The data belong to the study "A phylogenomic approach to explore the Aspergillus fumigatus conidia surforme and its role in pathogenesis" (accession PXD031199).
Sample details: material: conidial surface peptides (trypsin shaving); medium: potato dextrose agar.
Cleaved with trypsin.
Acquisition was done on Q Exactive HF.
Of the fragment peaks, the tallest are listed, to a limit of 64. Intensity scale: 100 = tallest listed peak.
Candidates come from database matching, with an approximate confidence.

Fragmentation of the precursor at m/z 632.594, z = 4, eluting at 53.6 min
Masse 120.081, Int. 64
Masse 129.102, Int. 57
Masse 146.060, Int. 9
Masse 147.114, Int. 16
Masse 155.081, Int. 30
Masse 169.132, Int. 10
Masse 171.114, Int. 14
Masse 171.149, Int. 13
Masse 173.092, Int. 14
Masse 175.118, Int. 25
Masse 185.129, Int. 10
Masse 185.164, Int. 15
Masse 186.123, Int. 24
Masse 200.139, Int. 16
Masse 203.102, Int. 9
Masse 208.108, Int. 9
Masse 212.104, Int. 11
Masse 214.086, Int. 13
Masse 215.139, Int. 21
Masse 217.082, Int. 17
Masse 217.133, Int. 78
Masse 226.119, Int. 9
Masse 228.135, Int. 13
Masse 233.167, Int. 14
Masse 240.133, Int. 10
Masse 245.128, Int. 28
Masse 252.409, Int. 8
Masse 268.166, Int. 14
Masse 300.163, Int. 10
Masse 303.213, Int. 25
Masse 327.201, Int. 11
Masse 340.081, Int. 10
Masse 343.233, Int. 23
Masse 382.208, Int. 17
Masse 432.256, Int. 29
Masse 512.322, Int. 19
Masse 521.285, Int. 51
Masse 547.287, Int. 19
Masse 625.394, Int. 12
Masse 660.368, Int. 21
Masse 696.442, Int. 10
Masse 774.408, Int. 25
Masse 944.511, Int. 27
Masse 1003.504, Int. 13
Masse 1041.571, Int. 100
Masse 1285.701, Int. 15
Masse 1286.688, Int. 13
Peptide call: GKNIVIATGSEATPFPGLNIDEKR, 0.99
Calculated mass: 2526.3442 Da
Matched intensity: 72%
Bond coverage: 14 of 23
Protein: Dihydrolipoyl dehydrogenase (AFUA_2G02100, Q4WIE8)
Observed mass: 2526.347 Da
Order taken from the database: G1-K2, I4-V5, T8-T13, P14-F15, G17-L18
Annotated peaks: [(175.118, "y1"), (303.213, "y2"), (432.256, "y3"), (547.287, "y4"), (660.368, "y5"), (774.408, "y6"), (944.511, "y8"), (1041.571, "y9"), (521.285, "y9(2+)"), (1285.701, "y11"), (186.123, "b2"), (300.163, "b3"), (512.322, "b5"), (625.394, "b6"), (696.442, "b7"), (155.081, "internal PG"), (171.114, "internal GL"), (173.092, "internal AT"), (185.129, "internal IA"), (200.139, "internal NI-CO"), (217.082, "internal SE"), (217.133, "internal PF-CO"), (228.135, "internal NI"), (245.128, "internal PF"), (268.166, "internal PGL"), (327.201, "internal NIV"), (382.208, "internal PGLN"), (120.081, "imm F")]